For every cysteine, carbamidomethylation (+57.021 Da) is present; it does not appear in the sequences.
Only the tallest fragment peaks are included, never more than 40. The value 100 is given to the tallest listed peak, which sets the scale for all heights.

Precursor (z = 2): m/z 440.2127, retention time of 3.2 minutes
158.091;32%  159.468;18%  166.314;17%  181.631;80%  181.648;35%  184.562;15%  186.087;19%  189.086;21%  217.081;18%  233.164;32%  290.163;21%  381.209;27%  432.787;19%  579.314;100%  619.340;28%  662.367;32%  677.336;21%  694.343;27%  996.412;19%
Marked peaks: {"579.31": "y5", "158.09": "a2", "381.21": "y3", "694.34": "y6", "290.16": "y5++", "186.09": "b2"}
Possible identities:
  NADPTYAK - highly likely, 90%
Molecular formula: C38H58N10O14
Mass error: -2.9 ppm
Share of listed intensity explained: 39%
Bonds covered: 3 of 7
Protein: Protein HBT1 (HBT1, Q07653)
Taxon: Saccharomyces cerevisiae
Precursor neutral mass: 878.411 Da
Order not fixed by the main ion series: N1-A2, P4-T5, Y6-K8

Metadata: Organism(s): Saccharomyces cerevisiae. Sample conditions: strain: BY4741; material: isolated vacuoles; genotype: vps35 deletion; time: stationary phase. Protein digestion was performed with trypsin. Spectra from Orbitrap Eclipse, fragmentation method HCD.